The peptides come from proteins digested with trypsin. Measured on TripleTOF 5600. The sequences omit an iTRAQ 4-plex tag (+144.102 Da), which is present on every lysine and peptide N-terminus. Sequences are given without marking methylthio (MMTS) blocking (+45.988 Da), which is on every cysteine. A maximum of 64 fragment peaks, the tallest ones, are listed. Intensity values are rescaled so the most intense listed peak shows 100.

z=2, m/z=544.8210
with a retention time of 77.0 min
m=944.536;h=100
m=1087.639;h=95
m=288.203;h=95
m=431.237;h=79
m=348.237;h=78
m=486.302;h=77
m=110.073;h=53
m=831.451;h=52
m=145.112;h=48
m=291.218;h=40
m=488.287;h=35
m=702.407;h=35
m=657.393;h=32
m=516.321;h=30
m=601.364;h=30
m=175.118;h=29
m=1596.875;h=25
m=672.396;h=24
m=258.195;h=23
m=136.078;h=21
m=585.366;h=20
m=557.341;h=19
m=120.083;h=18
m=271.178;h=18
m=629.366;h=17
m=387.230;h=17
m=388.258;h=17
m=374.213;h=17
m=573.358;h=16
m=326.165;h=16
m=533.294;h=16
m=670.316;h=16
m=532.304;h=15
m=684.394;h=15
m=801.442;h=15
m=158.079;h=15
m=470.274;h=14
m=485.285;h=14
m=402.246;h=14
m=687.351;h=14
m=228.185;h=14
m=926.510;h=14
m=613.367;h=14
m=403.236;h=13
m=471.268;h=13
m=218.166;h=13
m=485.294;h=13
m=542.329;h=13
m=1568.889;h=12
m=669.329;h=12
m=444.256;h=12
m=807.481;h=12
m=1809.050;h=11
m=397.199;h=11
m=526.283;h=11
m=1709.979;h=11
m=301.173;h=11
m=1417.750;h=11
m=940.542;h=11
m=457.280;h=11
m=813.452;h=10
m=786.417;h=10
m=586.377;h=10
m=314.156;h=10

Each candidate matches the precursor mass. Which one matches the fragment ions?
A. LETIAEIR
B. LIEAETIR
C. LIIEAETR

A, LETIAEIR. Matching b and y ions: 10 for A, 5 for B and 3 for C.

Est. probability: 99%
Assigned peaks: y1+ (175.118) | b1+ (258.195) | y2-NH3+ (271.178) | y2+ (288.203) | b2+ (387.230) | b3-H2O+ (470.274) | b3+ (488.287) | b4+ (601.364) | b5+ (672.396) | y6-H2O+ (684.394) | y6+ (702.407) | b6+ (801.442) | y7-H2O+ (813.452) | y7+ (831.451)